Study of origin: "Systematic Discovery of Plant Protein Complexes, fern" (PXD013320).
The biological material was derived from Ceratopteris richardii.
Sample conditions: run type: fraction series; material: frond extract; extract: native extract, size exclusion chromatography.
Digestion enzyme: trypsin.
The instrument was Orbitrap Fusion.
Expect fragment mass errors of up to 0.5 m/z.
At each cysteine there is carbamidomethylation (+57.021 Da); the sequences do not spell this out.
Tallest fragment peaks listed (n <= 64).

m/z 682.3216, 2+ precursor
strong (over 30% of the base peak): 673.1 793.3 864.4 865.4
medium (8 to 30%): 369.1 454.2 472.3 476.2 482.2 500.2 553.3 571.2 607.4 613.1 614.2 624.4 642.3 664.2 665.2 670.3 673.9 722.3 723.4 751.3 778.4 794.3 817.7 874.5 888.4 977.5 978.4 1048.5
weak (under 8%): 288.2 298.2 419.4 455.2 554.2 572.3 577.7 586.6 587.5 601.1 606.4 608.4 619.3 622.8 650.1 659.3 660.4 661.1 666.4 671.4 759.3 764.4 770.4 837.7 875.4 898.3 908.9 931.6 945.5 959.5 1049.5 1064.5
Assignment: EGEAIAADMGMLR
Conf.: 0.99
Other possibilities: none close
Modified residues: none
Molecular formula: C55H94N16O20S2
Intensity explained: 61%
Bond coverage: 9 of 12
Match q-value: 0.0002
From protein: DJ-1/PfpI domain-containing protein (KP509_32G061100, A0A8T2QU27)
Location: 53-65
Species: Ceratopteris richardii
Order not shown by the fragments: E1-E3, L12-R13
Peak labels: 288.2 is y2 | 419.4 is y3 | 476.2 is y4 | 607.4 is y5 | 722.3 is y6 | 793.3 is y7 | 864.4 is y8 | 977.5 is y9 | 1048.5 is y10 | 500.2 is b5 | 571.2 is b6 | 642.3 is b7 | 888.4 is b9 | 945.5 is b10 | 959.5 is y9-H2O | 298.2 is b3-H2O | 369.1 is b4-H2O | 482.2 is b5-H2O | 553.3 is b6-H2O | 472.3 is a5 | 673.1 is precursor-H2O++ | 554.2 is b6-H2O M+1 | 608.4 is y5 M+1 | 723.4 is y6 M+1 | 794.3 is y7 M+1 | 865.4 is y8 M+1 | 1049.5 is y10 M+1